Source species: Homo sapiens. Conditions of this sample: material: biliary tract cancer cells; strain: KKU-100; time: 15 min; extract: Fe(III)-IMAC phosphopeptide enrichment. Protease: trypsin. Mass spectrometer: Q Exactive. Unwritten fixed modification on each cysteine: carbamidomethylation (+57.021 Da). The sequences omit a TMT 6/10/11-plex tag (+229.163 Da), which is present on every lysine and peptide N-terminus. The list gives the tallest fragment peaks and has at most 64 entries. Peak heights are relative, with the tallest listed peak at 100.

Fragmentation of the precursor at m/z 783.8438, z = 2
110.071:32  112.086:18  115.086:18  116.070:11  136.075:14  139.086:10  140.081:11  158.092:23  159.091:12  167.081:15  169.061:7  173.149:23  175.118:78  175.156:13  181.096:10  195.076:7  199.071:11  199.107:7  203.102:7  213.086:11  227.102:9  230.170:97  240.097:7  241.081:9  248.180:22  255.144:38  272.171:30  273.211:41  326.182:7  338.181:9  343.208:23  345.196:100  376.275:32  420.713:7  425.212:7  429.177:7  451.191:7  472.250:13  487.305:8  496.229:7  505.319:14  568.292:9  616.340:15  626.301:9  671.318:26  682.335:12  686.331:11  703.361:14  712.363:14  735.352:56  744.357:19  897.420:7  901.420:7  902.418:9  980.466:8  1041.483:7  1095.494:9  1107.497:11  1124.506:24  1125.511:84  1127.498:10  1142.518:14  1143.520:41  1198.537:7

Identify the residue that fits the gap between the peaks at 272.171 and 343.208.
For a gap of 71.037, the match is alanine (A), with residue mass 71.037.

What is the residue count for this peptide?
The peptide has 12 residues.

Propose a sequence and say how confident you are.
DPGS(ph)GGWEEAPR [very high]

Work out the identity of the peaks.
175.118 = y1 | 272.171 = y2 | 343.208 = y3 | 472.250 = y4 | 901.420 = y8 | 345.196 = b1 | 158.092 = y1-NH3 | 255.144 = y2-NH3 | 326.182 = y3-NH3 | 1124.506 = y11-H3PO4 | 568.292 = b4-H3PO4 | 682.335 = b6-H3PO4 | 112.086 = Imm-R-NH3 | 159.091 = Imm-W | 230.170 = intact tag

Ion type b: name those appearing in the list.
b1.

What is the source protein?
TNFAIP3-interacting protein 2 (TNIP2, Q8NFZ5), residues 4 to 15.

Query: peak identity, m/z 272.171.
The peak at m/z 272.171 comes from y2, that is, the last 2 residues (PR), charge 1+.

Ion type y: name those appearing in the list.
y1, y2, y3, y4 and y8.